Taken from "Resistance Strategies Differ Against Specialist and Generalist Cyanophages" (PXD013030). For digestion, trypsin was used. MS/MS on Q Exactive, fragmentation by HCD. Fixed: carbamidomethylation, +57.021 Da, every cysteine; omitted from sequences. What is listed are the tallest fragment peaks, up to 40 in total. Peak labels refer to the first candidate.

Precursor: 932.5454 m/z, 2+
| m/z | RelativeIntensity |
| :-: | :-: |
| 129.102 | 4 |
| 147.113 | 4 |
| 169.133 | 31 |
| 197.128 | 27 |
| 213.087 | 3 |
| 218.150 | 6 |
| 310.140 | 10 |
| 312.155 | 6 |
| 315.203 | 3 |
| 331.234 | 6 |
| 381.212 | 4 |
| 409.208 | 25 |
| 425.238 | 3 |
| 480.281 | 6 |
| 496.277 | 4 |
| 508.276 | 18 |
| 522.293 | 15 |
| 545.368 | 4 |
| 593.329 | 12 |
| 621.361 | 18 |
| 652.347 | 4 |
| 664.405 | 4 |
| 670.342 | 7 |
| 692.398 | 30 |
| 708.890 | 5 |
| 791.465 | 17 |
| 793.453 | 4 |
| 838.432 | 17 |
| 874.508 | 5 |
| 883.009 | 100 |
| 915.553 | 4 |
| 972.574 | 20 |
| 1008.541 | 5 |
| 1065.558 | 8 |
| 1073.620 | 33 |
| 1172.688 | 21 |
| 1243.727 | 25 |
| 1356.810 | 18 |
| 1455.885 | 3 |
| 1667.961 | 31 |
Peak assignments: y1 147.113, y2 218.150, y3 331.234, y5 545.368, y9 915.553, y10 972.574, y11 1073.620, y12 1172.688, y13 1243.727, y14 1356.810, y15 1455.885, y17 1667.961, y18 2+ 883.009, b2 197.128, b4 409.208, b5 508.276, b6 621.361, b7 692.398, b8 791.465, y1-H2O 129.102, b9-H2O 874.508, a2 169.133, a4 381.212, a5 480.281, a7 664.405, internal PD 213.087, internal PPD 310.140, internal PDV 312.155, internal PDVL 425.238, internal PDVLA 496.277, internal PPDVL 522.293, internal PPDVLA 593.329
Plausible peptides:
1) VPPDVLAVTGAS[Formyl]LATLLAK, probability 80%
2) none of these, probability 20%
Precursor neutral mass: 1863.076 Da